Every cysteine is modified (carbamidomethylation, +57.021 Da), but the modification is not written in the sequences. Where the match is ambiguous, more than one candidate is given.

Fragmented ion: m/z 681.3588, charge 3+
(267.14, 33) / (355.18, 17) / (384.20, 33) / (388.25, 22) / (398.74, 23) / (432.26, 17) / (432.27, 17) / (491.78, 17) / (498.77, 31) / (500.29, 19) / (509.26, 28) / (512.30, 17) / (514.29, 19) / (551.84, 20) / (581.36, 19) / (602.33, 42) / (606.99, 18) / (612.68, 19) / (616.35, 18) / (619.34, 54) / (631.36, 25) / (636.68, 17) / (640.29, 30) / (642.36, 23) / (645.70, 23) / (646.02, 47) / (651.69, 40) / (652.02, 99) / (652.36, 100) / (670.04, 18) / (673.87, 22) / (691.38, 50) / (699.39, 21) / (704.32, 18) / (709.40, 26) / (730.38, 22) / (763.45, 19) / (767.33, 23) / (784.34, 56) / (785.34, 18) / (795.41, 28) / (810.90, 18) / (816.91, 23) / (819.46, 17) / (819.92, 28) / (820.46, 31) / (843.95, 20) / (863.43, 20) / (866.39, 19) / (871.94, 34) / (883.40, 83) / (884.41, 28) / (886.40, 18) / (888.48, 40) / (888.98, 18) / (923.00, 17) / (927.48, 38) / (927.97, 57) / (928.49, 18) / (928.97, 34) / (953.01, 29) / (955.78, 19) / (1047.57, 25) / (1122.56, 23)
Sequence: HEMIESGVINLKDATSKVA [99%]
Modifications: none | Elemental formula: C87H148N24O30S | Calculated monoisotopic mass: 2041.0514 Da | Mass error: +1.6 ppm | Intensity explained: 36% | Bond coverage: 12 of 18 | Protein: ATP synthase F(1) complex subunit beta, mitochondrial (ATP5F1B, P06576) | Protein's organism: Homo sapiens | Observed mass: 2041.055 Da
Explained peaks:
(267.14, 33) b2 / (355.18, 17) n/a / (384.20, 33) n/a / (388.25, 22) n/a / (398.74, 23) n/a / (432.26, 17) n/a / (432.27, 17) n/a / (491.78, 17) n/a / (498.77, 31) b9^2+ / (500.29, 19) n/a / (509.26, 28) n/a / (512.30, 17) n/a / (514.29, 19) n/a / (551.84, 20) n/a / (581.36, 19) n/a / (602.33, 42) n/a / (606.99, 18) n/a / (612.68, 19) n/a / (616.35, 18) n/a / (619.34, 54) n/a / (631.36, 25) n/a / (636.68, 17) n/a / (640.29, 30) b5 / (642.36, 23) n/a / (645.70, 23) n/a / (646.02, 47) n/a / (651.69, 40) n/a / (652.02, 99) b18^3+ / (652.36, 100) n/a / (670.04, 18) n/a / (673.87, 22) n/a / (691.38, 50) y7 / (699.39, 21) n/a / (704.32, 18) n/a / (709.40, 26) b6-H2O / (730.38, 22) n/a / (763.45, 19) n/a / (767.33, 23) n/a / (784.34, 56) b7 / (785.34, 18) b7 13C / (795.41, 28) n/a / (810.90, 18) b15-H2O^2+ / (816.91, 23) n/a / (819.46, 17) y8 / (819.92, 28) b15^2+ / (820.46, 31) n/a / (843.95, 20) n/a / (863.43, 20) b16^2+ / (866.39, 19) n/a / (871.94, 34) n/a / (883.40, 83) b8 / (884.41, 28) b8 13C / (886.40, 18) n/a / (888.48, 40) y17^2+ / (888.98, 18) n/a / (923.00, 17) n/a / (927.48, 38) n/a / (927.97, 57) b17^2+ / (928.49, 18) n/a / (928.97, 34) n/a / (953.01, 29) y18^2+ / (955.78, 19) n/a / (1047.57, 25) n/a / (1122.56, 23) n/a

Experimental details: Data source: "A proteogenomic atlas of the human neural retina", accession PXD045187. In terms of species, the sample is from Homo sapiens. Recorded for this sample: material: neural retina; clinical group: healthy (no visual impairment). Peptides were generated by digestion with chymotrypsin. Spectra were acquired on timsTOF Pro 2. Fragment masses are of low resolution, good to about 0.5 m/z.